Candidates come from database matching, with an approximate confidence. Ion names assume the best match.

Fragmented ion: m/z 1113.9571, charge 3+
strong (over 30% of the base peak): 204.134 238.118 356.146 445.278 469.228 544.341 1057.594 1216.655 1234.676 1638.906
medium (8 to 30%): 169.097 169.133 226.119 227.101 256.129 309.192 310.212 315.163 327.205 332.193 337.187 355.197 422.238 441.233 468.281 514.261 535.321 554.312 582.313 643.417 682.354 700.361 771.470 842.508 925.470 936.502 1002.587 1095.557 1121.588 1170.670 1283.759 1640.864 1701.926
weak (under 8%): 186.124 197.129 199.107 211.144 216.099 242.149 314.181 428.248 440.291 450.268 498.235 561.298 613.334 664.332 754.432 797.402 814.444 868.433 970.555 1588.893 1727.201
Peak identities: 1234.676 b13; 1057.594 y10; 356.146 internal PEE; 445.278 y4; 238.118 internal PAS-H2O; 469.228 internal IPEE; 1638.906 y15; 204.134 y2; 1216.655 b13-H2O; 544.341 y5; 582.313 internal PEELI; 925.470 b10; 1121.588 b12; 1170.670 y11; 315.163 b4; 355.197 internal PASV; 535.321 internal PQPVI; 226.119 internal QP; 227.101 internal PE; 256.129 internal PAS; 842.508 y8; 332.193 y3; 771.470 y7; 700.361 b8; 468.281 internal PASVI; 169.097 internal PA; 682.354 b8-H2O; 1283.759 y12; 1701.926 b18; 422.238 internal PQPV; 643.417 y6; 310.212 internal PVI; 169.133 internal PV-CO; 242.149 internal LQ; 199.107 internal PE-CO; 186.124 y2-H2O; 428.248 b5; 970.555 y9; 197.129 internal PV; 314.181 y3-H2O; 216.099 internal SQ; 1588.893 b17; 211.144 internal IP; 754.432 y7-NH3; 797.402 b9
Best candidate: GSGLLGSQPQPVIPASVIPEELISQAQVVLQGK
Confidence: confident, 99%
Alternatives: none
Mods: none; Formula: C149H251N39O47; Intensity explained: 85%; Neutral mass: 3338.849 Da; Residues the ladder does not order: G1-L4, G6-Q8, P11-V12, P14-V17, P19-E21, G32-K33

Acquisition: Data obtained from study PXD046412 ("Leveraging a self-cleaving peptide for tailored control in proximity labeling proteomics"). The sample material stems from Homo sapiens. Conditions of this sample: material: cells; extract: streptavidin pull-down of biotinylated proteins. Peptides were produced with trypsin as the protease. Acquisition instrument: Q Exactive HF. These are deconvoluted peaks, so an ion of higher charge, the precursor included, can appear at its 1+ m/z.